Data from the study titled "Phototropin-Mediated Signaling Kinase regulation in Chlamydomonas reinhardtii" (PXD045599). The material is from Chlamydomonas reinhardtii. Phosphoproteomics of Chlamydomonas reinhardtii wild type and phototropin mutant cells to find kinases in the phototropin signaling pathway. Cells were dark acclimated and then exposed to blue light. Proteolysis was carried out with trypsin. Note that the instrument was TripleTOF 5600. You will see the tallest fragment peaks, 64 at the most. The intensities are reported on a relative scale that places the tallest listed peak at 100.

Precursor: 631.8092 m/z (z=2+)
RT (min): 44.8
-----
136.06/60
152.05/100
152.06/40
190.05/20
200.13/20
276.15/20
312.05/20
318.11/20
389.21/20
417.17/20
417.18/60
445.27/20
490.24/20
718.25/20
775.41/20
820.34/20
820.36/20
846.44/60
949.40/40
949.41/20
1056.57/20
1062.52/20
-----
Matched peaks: y4 445.27 | y8 775.41 | y9 +A 846.44 | b2 +(ac)-M(ox)Q 318.11 | b3 +V 417.18
Peptide candidates:
1. (ac)-M(ox)QVAAGSDGIQK (90%)
Calculated monoisotopic mass: 1261.5973 Da | Precursor error: +5.2 ppm | Cleavages seen: 4 of 11 | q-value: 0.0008 | Source protein: V-type proton ATPase subunit G (CHLRE_11g468550v5, A8JC42) | Position in protein: 1-12 | Protein's organism: Chlamydomonas reinhardtii